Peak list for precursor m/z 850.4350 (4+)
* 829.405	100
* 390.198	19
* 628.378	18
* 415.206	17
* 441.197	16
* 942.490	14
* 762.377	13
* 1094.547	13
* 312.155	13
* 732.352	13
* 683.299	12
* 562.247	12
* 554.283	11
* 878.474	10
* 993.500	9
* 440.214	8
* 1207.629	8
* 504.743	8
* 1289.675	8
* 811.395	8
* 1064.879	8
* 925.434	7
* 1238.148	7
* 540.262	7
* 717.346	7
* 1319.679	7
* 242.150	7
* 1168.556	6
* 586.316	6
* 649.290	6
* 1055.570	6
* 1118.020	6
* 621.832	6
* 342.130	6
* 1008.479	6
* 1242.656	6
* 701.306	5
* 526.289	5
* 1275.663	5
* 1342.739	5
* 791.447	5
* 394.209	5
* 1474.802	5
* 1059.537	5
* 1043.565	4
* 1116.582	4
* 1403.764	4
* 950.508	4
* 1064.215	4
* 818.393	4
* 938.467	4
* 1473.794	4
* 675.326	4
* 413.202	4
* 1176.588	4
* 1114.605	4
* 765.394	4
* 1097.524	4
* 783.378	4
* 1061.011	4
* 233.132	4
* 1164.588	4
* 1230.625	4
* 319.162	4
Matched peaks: 319.162 is y3 +GDK | 390.198 is y4 +A | 562.247 is y6 +GD | 675.326 is y7 +L | 732.352 is y8 +G | 829.405 is y9 +P | 415.206 is y9++ | 942.490 is y10 +I | 1055.570 is y11 +I | 1275.663 is y13 +GY | 1403.764 is y14 +K | 1059.537 is y20++ | 1064.215 is y30+++ | 649.290 is b6 | 762.377 is b7 +L | 925.434 is b8 +Y | 1097.524 is b10 +TA | 1168.556 is b11 +A | 811.395 is y9-H2O | 1008.479 is b9-H2O | 504.743 is b9-H2O++ | 540.262 is b10-H2O++ | 818.393 is b15-H2O++ | 312.155 is int PDV | 440.214 is int PGLGD | 441.197 is int PDVE | 554.283 is int PDVEL | 717.346 is int PDVELY
Proposed peptide: AHPDVELYTAAIDEKLNDKGYIIPGLGDAGDK
P(correct): 99%
Modifications: none; Chemical formula: C151H236N38O51; Precursor error: +2.0 ppm; Share of listed intensity explained: 60%; Bond coverage: 17 of 31; Neutral mass: 3397.711 Da
Probably mixed in: VFNDRGQLLAGAVLTDSYPSGVIR, 3+, precursor 850.13. Ions: 628.378 is y6 | 878.474 is y8 | 993.500 is y9 | 1043.565 is b9 | 1094.547 is y10 | 1114.605 is b10 | 1207.629 is y11 | 1242.656 is b12

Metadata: The sample originates from Aliivibrio salmonicida LFI1238. Recorded for this sample: strain: LFI1238; medium: minimal medium with 1% beta-chitin as sole carbon source; time: mid-exponential phase. Digestion enzyme: trypsin. Fragmentation by HCD; spectra measured on Q Exactive.